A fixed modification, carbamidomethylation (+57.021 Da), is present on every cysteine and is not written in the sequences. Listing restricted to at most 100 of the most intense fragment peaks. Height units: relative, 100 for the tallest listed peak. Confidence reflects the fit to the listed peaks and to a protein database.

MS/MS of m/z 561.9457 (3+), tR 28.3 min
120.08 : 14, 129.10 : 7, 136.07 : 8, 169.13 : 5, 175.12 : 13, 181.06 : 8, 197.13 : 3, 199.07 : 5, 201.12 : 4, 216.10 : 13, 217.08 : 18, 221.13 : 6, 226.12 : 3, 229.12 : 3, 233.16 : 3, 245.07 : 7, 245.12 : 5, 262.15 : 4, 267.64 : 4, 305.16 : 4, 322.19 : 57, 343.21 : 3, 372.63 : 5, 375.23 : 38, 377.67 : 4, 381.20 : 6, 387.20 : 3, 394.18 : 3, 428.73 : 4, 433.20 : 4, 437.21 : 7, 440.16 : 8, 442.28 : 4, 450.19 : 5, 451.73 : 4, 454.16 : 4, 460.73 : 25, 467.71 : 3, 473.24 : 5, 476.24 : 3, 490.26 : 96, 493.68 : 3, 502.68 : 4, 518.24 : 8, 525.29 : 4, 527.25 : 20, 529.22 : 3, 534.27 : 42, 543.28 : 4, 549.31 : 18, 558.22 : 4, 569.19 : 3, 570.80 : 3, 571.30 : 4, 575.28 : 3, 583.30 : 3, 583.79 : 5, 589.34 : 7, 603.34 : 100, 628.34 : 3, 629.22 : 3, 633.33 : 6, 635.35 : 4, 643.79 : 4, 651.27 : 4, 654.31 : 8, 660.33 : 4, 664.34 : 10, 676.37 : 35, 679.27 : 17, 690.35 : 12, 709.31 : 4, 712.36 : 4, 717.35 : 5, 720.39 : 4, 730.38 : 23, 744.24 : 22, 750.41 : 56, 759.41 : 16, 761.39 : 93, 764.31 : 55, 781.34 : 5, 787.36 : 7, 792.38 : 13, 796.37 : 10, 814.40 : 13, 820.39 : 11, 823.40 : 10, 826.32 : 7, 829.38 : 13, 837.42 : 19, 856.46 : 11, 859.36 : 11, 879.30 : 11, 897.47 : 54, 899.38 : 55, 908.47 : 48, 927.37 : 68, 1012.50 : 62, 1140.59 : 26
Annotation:
m/z 120.08: imm F
m/z 175.12: y1
m/z 217.08: a2
m/z 245.07: b2
m/z 245.12: y2-NH3
m/z 262.15: y2
m/z 375.23: y3
m/z 394.18: b7++
m/z 467.71: b8++
m/z 473.24: y4-NH3
m/z 490.26: y4
m/z 570.80: y9++
m/z 603.34: y5
m/z 654.31: b6-H2O
m/z 720.39: y12++
m/z 750.41: y6
m/z 787.36: b7
m/z 897.47: y7
m/z 1012.50: y8
m/z 1140.59: y9
Proposed peptide: DEGNKKDFFIDLSR
Assignment confidence: very strong, 99%
Alternatives: none close
Modified residues: none | Elemental formula: C74H114N20O25 | Calculated mass: 1682.8264 Da | Error: -6.6 ppm | Backbone bonds with an ion: 10 of 13 | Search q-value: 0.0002 | Source protein: Alpha-glucan water dikinase-like N-terminal Ig-like domain-containing protein (PPAR00522_LOCUS14156, A0A7S0V7M8) | Location: 277-290 | Neutral mass: 1682.815 Da | Residues the ladder does not order: D1-E2, G3-K5

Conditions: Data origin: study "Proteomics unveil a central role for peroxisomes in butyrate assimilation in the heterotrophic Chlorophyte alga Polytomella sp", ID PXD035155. The sample was taken from Polytomella sp. SAG 198.80. Recorded for this sample: strain: SAG 198.80; material: cells; medium: HAP medium with acetate (1 gC/L); time: exponential growth phase. Proteins were subjected to digestion with trypsin. Instrument for these spectra: Q Exactive HF.